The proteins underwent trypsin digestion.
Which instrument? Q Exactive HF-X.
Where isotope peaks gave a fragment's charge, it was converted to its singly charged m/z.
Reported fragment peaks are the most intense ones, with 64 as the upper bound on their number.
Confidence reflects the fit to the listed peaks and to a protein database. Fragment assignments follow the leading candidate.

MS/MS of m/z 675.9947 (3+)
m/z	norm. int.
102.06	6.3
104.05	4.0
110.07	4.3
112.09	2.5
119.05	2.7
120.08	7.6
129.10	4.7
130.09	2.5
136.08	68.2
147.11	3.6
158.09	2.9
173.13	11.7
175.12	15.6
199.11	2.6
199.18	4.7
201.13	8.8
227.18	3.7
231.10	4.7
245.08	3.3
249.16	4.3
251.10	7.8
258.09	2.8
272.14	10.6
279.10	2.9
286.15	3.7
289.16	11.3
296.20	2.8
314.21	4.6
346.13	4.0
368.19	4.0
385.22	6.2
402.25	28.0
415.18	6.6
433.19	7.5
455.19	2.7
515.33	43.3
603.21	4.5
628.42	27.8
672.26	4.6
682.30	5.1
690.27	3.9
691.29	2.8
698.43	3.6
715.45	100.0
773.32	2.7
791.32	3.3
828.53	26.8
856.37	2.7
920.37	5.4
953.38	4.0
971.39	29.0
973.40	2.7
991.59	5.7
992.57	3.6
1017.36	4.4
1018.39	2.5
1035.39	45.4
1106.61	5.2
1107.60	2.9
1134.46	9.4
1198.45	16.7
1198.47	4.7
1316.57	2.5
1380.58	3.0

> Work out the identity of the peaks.
175.12 = y1 +R; 289.16 = y2 +N; 402.25 = y3 +L; 515.33 = y4 +I; 628.42 = y5 +L; 715.45 = y6 +S; 828.53 = y7 +L; 991.59 = y8 +Y; 1106.61 = y9 +D; 286.15 = b2 +ER; 433.19 = b3 +M(ox); 690.27 = b5 +PC(cam); 791.32 = b6 +T; 920.37 = b7 +E; 1035.39 = b8 +D; 1198.45 = b9 +Y; 158.09 = y1-NH3; 272.14 = y2-NH3; 385.22 = y3-NH3; 415.18 = b3-H2O; 672.26 = b5-H2O; 856.37 = b7-CH4SO; 971.39 = b8-CH4SO; 1134.46 = b9-CH4SO; 102.06 = a1; 173.13 = LS-CO internal; 199.18 = LI-CO internal; 201.13 = LS internal; 227.18 = LI internal; 231.10 = TE internal; 245.08 = ED internal; 251.10 = DY-CO internal; 258.09 = PC(cam) internal; 279.10 = DY internal; 296.20 = LSL-H2O internal; 314.21 = LSL internal; 346.13 = TED internal; 104.05 = Imm-M; 112.09 = Imm-R-NH3; 136.08 = Imm-Y

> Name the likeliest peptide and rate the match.
  ERM(ox)PC(cam)TEDYLSLILNR	secure

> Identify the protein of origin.
Albumin (ALB, P02769, Bos taurus), residues 467 to 482.